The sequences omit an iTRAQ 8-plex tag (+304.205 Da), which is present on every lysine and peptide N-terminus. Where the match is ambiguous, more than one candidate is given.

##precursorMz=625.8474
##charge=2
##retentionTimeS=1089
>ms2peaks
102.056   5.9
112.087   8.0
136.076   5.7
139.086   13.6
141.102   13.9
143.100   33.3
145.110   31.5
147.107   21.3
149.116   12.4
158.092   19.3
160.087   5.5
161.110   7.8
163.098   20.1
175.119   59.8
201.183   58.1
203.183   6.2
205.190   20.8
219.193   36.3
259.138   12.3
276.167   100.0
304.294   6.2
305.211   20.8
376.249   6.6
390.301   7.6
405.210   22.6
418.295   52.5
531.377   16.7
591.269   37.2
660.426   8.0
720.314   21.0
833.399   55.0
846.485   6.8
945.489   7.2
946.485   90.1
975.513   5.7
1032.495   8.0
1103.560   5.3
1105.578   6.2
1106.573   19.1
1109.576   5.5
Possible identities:
1) LLEGEETR: 99%
Formula: C46[13C]7H91N14[15N]O19
Theoretical neutral mass: 1249.6821 Da
Backbone bonds with an ion: 6 of 7
From protein: Internexin neuronal intermediate filament protein, alpha b (A0A3Q1F529)
Measured neutral mass: 1249.680 Da
Fragment assignments:
mz,ion
276.167,y2
175.119,y1
833.399,y7
418.295,b1
591.269,y5
405.210,y3
720.314,y6
305.211,cleaved tag
158.092,y1-17
531.377,b2
259.138,y2-17
660.426,b3
112.087,imm R-17
390.301,a1
846.485,b5
102.056,imm E
975.513,b6

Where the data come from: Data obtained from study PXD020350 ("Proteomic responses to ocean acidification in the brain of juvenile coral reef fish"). The sample was obtained from Acanthochromis polyacanthus. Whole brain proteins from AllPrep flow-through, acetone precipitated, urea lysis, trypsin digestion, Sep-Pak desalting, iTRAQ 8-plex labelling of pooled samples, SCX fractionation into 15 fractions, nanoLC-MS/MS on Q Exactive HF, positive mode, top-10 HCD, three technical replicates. Experimental condition: material: whole brain; time: juvenile, 5 weeks old; extract: protein, tryptic peptides, SCX fractionated; mixed channels: control and elevated CO2 (short-term, long-term, inter-generational) for sensitive and tolerant parental phenotypes. Proteins were proteolysed with trypsin. The data come from Q Exactive HF.